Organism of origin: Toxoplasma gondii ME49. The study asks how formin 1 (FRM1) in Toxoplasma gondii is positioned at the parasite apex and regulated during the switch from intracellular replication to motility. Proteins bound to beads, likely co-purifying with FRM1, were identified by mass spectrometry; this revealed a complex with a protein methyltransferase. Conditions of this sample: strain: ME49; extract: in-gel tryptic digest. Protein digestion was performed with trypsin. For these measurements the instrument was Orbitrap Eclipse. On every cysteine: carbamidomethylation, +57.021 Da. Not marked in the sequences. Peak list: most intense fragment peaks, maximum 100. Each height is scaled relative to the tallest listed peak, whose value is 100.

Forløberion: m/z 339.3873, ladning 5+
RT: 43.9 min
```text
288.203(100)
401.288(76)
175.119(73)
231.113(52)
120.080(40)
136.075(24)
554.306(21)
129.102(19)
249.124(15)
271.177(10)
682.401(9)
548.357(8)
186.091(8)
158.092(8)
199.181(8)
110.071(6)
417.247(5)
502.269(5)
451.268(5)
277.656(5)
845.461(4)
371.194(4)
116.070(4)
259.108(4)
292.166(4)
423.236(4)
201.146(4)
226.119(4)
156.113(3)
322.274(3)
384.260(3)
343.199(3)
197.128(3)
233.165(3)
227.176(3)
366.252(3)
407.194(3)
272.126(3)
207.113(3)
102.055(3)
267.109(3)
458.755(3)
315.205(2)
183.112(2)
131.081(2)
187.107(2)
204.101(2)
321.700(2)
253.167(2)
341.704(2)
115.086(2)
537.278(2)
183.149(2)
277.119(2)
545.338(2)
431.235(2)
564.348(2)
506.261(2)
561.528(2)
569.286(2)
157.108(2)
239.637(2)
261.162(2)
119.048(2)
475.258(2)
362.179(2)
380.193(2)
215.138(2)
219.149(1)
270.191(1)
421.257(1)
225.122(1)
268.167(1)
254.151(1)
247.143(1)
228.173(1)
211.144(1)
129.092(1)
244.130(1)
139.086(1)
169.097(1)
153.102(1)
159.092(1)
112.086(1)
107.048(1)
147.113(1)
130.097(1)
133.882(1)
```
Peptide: AYKDVLSAYKHELR (near certain)
Mods: none
Elemental formula: C77H121N21O22
Monoisotopic mass: 1691.8995 Da
Error: +0.4 ppm
Matched intensity: 48%
Backbone bonds with an ion: 8 of 13
Species: Toxoplasma gondii
Precursor neutral mass: 1691.900 Da
Fragment assignments: y2 = 288.203; y1 = 175.119; imm Y = 136.075; y4 = 554.306; y2-NH3 = 271.177; y5 = 682.401; y1-NH3 = 158.092; imm H = 110.071; y3 = 417.247; y8^2 = 502.269; y4^2 = 277.656; y6 = 845.461; YK internal = 292.166; y6^2 = 423.236; KDV internal = 343.199; YKD internal = 407.194; a2 = 207.113; imm E = 102.055; HE internal = 267.109; y7^2 = 458.755; y5^2 = 341.704; y4-NH3 = 537.278; b9^2 = 506.261; y1-H2O = 157.108; HEL internal = 380.193; y2-H2O = 270.191; KD internal = 244.130; imm R-NH3 = 112.086